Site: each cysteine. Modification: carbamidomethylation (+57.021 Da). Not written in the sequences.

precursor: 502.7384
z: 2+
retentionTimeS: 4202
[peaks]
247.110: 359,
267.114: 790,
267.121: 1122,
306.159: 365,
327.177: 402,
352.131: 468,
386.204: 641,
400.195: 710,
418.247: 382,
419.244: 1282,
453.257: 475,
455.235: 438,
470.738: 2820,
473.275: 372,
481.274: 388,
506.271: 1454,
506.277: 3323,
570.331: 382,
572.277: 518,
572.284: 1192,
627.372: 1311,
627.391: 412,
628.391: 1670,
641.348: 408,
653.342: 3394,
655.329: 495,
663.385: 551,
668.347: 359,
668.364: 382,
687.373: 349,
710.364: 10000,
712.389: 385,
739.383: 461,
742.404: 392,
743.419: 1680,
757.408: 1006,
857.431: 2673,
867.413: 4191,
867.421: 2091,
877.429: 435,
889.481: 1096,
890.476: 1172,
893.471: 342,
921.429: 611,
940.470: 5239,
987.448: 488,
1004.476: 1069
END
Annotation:
* 710.364 = y6
* 653.342 = y5
* 506.277 = y4
* 470.738 = precursor-CH4SO 2+
* 857.431 = y7
* 419.244 = y3
* 267.114 = a2
* 352.131 = b3
* 327.177 = y5 2+
* 306.159 = y2
Putative peptide: M[Oxidation]FGFSIMR 99%
Modifications: oxidation on M1
Elemental formula: C45H69N11O11S2
Monoisotopic mass: 1003.4619 Da
Precursor mass error: +0.3 ppm
Bonds covered: 6 of 7
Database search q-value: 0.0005

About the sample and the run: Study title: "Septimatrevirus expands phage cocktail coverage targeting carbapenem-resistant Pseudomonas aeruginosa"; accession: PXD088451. Proteins were cut into peptides with trypsin. The spectra were recorded on timsTOF HT.